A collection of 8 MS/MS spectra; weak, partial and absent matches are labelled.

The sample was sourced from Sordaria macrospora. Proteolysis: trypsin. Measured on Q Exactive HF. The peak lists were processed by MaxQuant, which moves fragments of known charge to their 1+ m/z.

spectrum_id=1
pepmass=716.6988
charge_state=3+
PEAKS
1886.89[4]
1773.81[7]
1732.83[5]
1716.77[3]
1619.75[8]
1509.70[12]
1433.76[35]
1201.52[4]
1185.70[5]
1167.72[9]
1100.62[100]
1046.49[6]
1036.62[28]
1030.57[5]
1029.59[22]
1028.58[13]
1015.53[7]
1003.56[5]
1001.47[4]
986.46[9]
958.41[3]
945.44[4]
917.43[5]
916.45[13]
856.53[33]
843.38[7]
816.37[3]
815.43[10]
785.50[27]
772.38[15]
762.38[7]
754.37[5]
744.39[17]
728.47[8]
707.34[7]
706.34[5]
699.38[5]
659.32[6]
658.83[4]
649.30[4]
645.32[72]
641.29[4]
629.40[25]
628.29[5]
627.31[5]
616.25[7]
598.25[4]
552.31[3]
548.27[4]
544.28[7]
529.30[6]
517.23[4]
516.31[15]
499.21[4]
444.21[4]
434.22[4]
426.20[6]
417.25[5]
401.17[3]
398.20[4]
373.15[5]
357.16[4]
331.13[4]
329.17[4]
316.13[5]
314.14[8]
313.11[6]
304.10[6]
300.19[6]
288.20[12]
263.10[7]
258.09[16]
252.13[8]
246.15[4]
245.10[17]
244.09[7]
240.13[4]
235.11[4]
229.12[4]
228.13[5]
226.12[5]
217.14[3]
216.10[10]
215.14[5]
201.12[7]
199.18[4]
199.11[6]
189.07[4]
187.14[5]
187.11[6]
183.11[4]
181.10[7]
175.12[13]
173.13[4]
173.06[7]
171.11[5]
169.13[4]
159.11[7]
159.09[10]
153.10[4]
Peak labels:
* 434.22 = y4
* 548.27 = y5 +N
* 645.32 = y6 +P
* 744.39 = y7 +V
* 815.43 = y8 +A
* 1015.53 = y10 +VT
* 173.06 = b2 +DG
* 244.09 = b3 +A
* 331.13 = b4 +S
* 444.21 = b5 +L
* 772.38 = b8 +SQI
* 627.31 = y6-H2O
* 628.29 = y6-NH3
* 313.11 = b4-H2O
* 426.20 = b5-H2O
* 641.29 = b7-H2O
* 754.37 = b8-H2O
* 216.10 = a3
* 499.21 = internal PNGTE
Candidate peptides:
1) DGASLSQIPTYVTAVPNGTEK | 99%

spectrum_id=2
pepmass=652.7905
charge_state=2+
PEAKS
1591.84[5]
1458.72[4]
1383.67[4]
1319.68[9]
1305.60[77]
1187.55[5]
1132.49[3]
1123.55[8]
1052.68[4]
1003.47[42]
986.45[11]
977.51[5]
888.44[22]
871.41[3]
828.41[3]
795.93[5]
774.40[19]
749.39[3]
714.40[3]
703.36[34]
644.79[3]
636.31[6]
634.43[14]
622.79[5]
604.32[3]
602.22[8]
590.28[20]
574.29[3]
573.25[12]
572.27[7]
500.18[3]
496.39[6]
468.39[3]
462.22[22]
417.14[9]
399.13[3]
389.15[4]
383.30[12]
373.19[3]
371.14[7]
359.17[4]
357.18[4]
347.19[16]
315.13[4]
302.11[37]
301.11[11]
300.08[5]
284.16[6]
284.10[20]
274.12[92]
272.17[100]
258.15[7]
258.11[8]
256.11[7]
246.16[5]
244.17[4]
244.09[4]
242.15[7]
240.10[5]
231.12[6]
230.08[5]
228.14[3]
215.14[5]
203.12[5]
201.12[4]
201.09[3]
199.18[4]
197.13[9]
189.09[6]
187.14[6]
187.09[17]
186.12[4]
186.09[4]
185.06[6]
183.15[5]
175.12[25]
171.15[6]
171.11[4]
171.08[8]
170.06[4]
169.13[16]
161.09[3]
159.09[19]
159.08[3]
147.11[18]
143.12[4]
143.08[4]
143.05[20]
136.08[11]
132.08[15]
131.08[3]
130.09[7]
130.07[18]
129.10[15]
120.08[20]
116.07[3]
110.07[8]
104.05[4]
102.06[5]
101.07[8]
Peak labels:
* 147.11 = y1 +K
* 347.19 = y3 +AE
* 462.22 = y4 +D
* 590.28 = y5 +Q
* 703.36 = y6 +L
* 774.40 = y7 +A
* 888.44 = y8 +N
* 1003.47 = y9 +D
* 302.11 = b2 +DW
* 417.14 = b3 +D
* 602.22 = b5 +NA
* 129.10 = y1-H2O
* 130.09 = y1-NH3
* 258.15 = y2-H2O
* 572.27 = y5-H2O
* 573.25 = y5-NH3
* 871.41 = y8-NH3
* 986.45 = y9-NH3
* 284.10 = b2-H2O
* 399.13 = b3-H2O
* 274.12 = a2
* 389.15 = a3
* 301.11 = internal DNA
* 315.13 = internal QDA
* 357.18 = internal LQD
* 101.07 = imm(Q)
* 102.06 = imm(E)
* 159.09 = imm(W)
Candidate peptides:
1) DWDNALQDAEK | 99%

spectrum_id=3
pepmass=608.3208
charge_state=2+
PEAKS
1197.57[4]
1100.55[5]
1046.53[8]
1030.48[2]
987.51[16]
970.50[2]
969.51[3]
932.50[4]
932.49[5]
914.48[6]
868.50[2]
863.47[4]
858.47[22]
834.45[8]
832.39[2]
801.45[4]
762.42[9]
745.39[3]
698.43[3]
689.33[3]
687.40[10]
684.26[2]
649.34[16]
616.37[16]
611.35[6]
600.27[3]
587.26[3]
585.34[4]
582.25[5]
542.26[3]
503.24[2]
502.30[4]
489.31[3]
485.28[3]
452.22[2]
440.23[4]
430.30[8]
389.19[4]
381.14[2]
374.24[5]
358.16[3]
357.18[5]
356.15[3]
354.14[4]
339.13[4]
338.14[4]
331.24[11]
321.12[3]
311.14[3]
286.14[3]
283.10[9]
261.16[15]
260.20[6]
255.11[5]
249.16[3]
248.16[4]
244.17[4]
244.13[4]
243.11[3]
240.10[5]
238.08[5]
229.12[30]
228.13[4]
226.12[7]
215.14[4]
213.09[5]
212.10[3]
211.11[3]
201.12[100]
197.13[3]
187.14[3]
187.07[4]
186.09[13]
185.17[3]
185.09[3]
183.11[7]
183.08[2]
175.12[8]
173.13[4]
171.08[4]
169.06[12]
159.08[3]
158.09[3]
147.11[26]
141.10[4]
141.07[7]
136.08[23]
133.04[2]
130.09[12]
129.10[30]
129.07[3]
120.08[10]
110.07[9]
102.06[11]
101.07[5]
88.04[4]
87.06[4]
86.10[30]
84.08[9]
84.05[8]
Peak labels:
* 147.11 = y1 +K
* 260.20 = y2 +I
* 331.24 = y3 +A
* 430.30 = y4 +V
* 616.37 = y6 +GE
* 687.40 = y7 +A
* 801.45 = y8 +N
* 858.47 = y9 +G
* 987.51 = y10 +E
* 229.12 = b2 +DL
* 358.16 = b3 +E
* 600.27 = b6 +GNA
* 129.10 = y1-H2O
* 130.09 = y1-NH3
* 969.51 = y10-H2O
* 970.50 = y10-NH3
* 211.11 = b2-H2O
* 582.25 = b6-H2O
* 88.04 = a1
* 201.12 = a2
* 101.07 = internal AG-CO
* 129.07 = internal AG
* 158.09 = internal NA-CO
* 159.08 = internal EG-CO
* 169.06 = internal EG-H2O
* 186.09 = internal NA
* 187.07 = internal EG
* 243.11 = internal GNA
* 286.14 = internal GEV
* 357.18 = internal AGEV
* 84.05 = imm(E-H2O)
* 84.08 = imm(K-NH3)
* 86.10 = imm(L/I)
* 87.06 = imm(N)
* 102.06 = imm(E)
Candidate peptides:
1) DLEGNAGEVAIK | 90%

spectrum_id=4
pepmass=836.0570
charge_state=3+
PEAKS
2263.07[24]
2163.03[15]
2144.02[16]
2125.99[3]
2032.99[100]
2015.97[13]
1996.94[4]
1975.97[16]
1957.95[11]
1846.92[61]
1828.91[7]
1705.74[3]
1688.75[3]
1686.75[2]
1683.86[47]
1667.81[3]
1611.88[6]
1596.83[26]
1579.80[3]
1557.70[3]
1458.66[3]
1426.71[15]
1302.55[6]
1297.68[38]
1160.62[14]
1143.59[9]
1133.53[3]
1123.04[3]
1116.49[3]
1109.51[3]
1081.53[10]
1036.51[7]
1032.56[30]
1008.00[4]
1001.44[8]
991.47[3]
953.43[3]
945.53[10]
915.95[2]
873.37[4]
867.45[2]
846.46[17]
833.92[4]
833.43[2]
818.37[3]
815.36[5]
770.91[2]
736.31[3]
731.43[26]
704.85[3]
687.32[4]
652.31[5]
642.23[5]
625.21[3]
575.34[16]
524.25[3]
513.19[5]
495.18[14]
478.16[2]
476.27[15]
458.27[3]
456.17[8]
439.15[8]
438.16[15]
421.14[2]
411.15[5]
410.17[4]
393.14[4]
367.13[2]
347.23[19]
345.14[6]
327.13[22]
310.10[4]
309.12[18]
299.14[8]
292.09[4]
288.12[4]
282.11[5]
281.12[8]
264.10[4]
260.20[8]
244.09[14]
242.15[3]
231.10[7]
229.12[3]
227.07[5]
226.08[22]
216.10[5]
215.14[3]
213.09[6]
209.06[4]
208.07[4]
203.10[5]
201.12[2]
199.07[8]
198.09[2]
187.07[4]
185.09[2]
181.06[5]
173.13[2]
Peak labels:
* 260.20 = y2 +LK
* 347.23 = y3 +S
* 476.27 = y4 +E
* 575.34 = y5 +V
* 731.43 = y7 +GV
* 846.46 = y8 +D
* 945.53 = y9 +V
* 1032.56 = y10 +S
* 1160.62 = y11 +Q
* 1297.68 = y12 +H
* 1426.71 = y13 +E
* 1596.83 = y15 +GL
* 1683.86 = y16 +S
* 1846.92 = y17 +Y
* 1975.97 = y18 +E
* 2032.99 = y19 +G
* 1081.53 = y20²⁺ +E
* 2263.07 = y21 +T
* 244.09 = b2 +EN
* 345.14 = b3 +T
* 458.27 = y4-H2O
* 1143.59 = y11-NH3
* 704.85 = y13-H2O²⁺
* 1579.80 = y15-NH3
* 833.43 = y16-H2O²⁺
* 833.92 = y16-NH3²⁺
* 1828.91 = y17-H2O
* 1957.95 = y18-H2O
* 2015.97 = y19-NH3
* 1008.00 = y19-H2O²⁺
* 2144.02 = y20-H2O
* 1123.04 = y21-H2O²⁺
* 226.08 = b2-H2O
* 227.07 = b2-NH3
* 327.13 = b3-H2O
* 456.17 = b4-H2O
* 216.10 = a2
* 173.13 = internal SL-CO
* 187.07 = internal EG
* 201.12 = internal SL
* 203.10 = internal TE-CO
* 213.09 = internal TE-H2O
* 229.12 = internal VE
* 231.10 = internal TE
* 288.12 = internal TEG
Candidate peptides:
1) ENTEGEYSGLEHQSVDGVVESLK | 99%

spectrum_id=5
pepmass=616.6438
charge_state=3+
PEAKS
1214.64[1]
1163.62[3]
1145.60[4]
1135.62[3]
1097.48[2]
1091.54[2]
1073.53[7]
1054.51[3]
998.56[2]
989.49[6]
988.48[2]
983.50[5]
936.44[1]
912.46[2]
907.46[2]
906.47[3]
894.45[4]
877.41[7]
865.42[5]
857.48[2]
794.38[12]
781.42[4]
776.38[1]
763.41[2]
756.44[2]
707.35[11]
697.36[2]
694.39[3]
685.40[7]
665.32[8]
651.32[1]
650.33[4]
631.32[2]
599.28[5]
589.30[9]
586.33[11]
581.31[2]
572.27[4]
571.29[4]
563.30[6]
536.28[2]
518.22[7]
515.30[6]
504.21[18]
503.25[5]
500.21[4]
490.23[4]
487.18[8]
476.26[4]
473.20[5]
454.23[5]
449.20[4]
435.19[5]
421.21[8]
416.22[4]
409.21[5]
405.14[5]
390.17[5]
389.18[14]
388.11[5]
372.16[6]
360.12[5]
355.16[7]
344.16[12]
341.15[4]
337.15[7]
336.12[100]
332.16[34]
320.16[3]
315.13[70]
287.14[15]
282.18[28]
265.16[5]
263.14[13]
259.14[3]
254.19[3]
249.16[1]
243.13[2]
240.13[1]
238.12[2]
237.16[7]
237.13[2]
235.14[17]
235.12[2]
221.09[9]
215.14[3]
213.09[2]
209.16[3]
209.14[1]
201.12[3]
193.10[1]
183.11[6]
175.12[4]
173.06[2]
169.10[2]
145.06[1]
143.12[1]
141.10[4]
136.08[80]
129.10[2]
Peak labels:
* 175.12 = y1 +R
* 476.26 = y4 +GML
* 563.30 = y5 +S
* 650.33 = y6 +S
* 707.35 = y7 +G
* 794.38 = y8 +S
* 865.42 = y9 +A
* 581.31 = b6
* 694.39 = b7 +L
* 781.42 = b8 +S
* 912.46 = b9 +M
* 983.50 = b10 +A
* 571.29 = b12²⁺ +AS
* 776.38 = y8-H2O
* 389.18 = y8-NH3²⁺
* 763.41 = b8-H2O
* 894.45 = b9-H2O
Candidate peptides:
1) STGVHVLSMAASGSSGMLR | 90%

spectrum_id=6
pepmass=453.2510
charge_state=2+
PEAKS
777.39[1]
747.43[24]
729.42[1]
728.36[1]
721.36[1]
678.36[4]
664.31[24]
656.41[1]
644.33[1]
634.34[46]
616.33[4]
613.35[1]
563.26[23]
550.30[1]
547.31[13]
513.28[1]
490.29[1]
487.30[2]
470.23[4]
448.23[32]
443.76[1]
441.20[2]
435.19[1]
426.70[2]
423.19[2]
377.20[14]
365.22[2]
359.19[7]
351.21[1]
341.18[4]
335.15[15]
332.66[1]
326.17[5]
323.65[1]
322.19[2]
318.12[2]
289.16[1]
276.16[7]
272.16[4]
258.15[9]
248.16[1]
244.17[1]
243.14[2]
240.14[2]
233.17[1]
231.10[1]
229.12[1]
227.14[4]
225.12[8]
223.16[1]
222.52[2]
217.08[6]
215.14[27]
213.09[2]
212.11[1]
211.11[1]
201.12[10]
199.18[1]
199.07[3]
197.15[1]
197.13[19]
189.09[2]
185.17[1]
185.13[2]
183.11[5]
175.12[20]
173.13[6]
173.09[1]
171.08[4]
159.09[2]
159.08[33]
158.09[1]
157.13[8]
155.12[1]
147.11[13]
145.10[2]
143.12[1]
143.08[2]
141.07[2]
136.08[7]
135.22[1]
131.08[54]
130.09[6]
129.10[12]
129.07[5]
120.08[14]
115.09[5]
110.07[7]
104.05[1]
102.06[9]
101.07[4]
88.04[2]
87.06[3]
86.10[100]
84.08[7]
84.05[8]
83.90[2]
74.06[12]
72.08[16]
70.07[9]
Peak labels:
* 147.11 = y1 +K
* 276.16 = y2 +E
* 377.20 = y3 +T
* 490.29 = y4 +L
* 547.31 = y5 +G
* 634.34 = y6 +S
* 747.43 = y7 +L
* 159.08 = b2 +SA
* 272.16 = b3 +L
* 359.19 = b4 +S
* 129.10 = y1-H2O
* 130.09 = y1-NH3
* 258.15 = y2-H2O
* 616.33 = y6-H2O
* 729.42 = y7-H2O
* 141.07 = b2-H2O
* 341.18 = b4-H2O
* 131.08 = a2
* 244.17 = a3
* 157.13 = internal AL-CO
* 173.13 = internal LS-CO
* 183.11 = internal LS-H2O
* 185.13 = internal AL
* 197.13 = internal LT-H2O
* 201.12 = internal LS
* 213.09 = internal TE-H2O
* 215.14 = internal LT
* 231.10 = internal TE
* 74.06 = imm(T)
* 84.05 = imm(E-H2O)
* 84.08 = imm(K-NH3)
* 86.10 = imm(L/I)
* 102.06 = imm(E)
Candidate peptides:
1) SALSGLTEK | 99%

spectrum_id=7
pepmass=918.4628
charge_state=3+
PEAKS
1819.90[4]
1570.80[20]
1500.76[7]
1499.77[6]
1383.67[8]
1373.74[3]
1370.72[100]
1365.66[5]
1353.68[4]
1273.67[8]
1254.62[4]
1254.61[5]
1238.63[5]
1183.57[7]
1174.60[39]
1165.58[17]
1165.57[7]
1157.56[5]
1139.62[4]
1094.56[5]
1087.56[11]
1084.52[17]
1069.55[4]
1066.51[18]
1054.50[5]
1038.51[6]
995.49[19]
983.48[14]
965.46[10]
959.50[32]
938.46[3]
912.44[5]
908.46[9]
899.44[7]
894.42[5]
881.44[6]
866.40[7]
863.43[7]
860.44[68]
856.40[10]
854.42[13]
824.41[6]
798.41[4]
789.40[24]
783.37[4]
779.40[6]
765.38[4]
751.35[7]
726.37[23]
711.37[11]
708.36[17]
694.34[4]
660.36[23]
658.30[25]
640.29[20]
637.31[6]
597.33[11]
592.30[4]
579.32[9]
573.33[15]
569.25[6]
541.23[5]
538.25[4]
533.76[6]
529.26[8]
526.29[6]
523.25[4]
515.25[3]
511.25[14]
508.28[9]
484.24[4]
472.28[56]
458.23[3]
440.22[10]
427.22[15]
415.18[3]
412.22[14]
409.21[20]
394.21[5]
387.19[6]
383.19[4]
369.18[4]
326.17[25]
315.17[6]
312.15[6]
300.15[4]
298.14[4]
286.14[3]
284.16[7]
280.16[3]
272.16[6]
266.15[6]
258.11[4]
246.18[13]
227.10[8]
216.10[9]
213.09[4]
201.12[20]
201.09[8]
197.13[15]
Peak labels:
* 246.18 = y2 +VK
* 472.28 = y4 +PE
* 573.33 = y5 +T
* 660.36 = y6 +S
* 789.40 = y7 +E
* 860.44 = y8 +A
* 959.50 = y9 +V
* 1087.56 = y10 +Q
* 1174.60 = y11 +S
* 1273.67 = y12 +V
* 1370.72 = y13 +P
* 1499.77 = y14 +E
* 1570.80 = y15 +A
* 201.12 = b2 +TV
* 272.16 = b3 +A
* 387.19 = b4 +D
* 458.23 = b5 +A
* 529.26 = b6 +A
* 658.30 = b7 +E
* 854.42 = b9 +PV
* 983.48 = b10 +E
* 1084.52 = b11 +T
* 1254.62 = b13 +VA
* 1383.67 = b14 +E
* 1069.55 = y10-H2O
* 1157.56 = y11-NH3
* 1353.68 = y13-NH3
* 369.18 = b4-H2O
* 440.22 = b5-H2O
* 511.25 = b6-H2O
* 640.29 = b7-H2O
* 965.46 = b10-H2O
* 1066.51 = b11-H2O
* 1165.57 = b12-H2O
* 1365.66 = b14-H2O
* 197.13 = internal PV
* 201.09 = internal AE
* 216.10 = internal SQ
* 227.10 = internal EP
* 266.15 = internal PVS-H2O
* 284.16 = internal PVS
* 286.14 = internal VAD
* 298.14 = internal AEP
* 300.15 = internal VAE
* 315.17 = internal VSQ
* 326.17 = internal EPV
* 412.22 = internal PVSQ
* 415.18 = internal ESTP
* 427.22 = internal PVET
* 597.33 = internal PVETVA
Candidate peptides:
1) TVADAAEPVETVAEPVSQVAESTPEVK | 99%

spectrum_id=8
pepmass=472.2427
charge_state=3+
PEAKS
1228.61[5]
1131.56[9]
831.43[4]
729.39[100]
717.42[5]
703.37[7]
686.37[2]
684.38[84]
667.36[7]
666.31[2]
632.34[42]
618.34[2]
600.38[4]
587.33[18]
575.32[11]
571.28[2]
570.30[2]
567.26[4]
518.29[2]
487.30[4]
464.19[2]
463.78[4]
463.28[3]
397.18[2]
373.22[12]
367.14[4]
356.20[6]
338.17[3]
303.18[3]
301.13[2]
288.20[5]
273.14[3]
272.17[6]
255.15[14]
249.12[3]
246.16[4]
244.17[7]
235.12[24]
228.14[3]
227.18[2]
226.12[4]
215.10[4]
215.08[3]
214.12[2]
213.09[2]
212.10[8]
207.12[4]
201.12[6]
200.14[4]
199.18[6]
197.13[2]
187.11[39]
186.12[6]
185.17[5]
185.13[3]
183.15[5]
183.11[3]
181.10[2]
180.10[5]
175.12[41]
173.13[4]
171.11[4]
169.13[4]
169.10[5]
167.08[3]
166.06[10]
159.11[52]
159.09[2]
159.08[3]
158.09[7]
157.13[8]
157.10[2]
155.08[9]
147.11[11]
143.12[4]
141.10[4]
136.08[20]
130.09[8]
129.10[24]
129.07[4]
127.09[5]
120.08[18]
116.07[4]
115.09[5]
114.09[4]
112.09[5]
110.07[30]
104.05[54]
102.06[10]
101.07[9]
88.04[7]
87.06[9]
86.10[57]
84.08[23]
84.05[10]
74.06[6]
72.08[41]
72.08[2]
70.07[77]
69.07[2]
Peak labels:
* 175.12 = y1 +R
* 703.37 = y6
* 831.43 = y7 +Q
* 1131.56 = y9 +HY
* 1228.61 = y10 +P
* 187.11 = b2 +SV
* 158.09 = y1-NH3
* 169.10 = b2-H2O
* 159.11 = a2
* 70.07 = imm(P)
* 72.08 = imm(V)
* 74.06 = imm(T)
* 84.05 = imm(E-H2O)
* 86.10 = imm(L/I)
* 101.07 = imm(Q)
* 102.06 = imm(E)
* 110.07 = imm(H)
* 112.09 = imm(R-NH3)
* 136.08 = imm(Y)
Candidate peptides:
1) SVPHYQGTLQER | 80%
2) something unlisted | 20%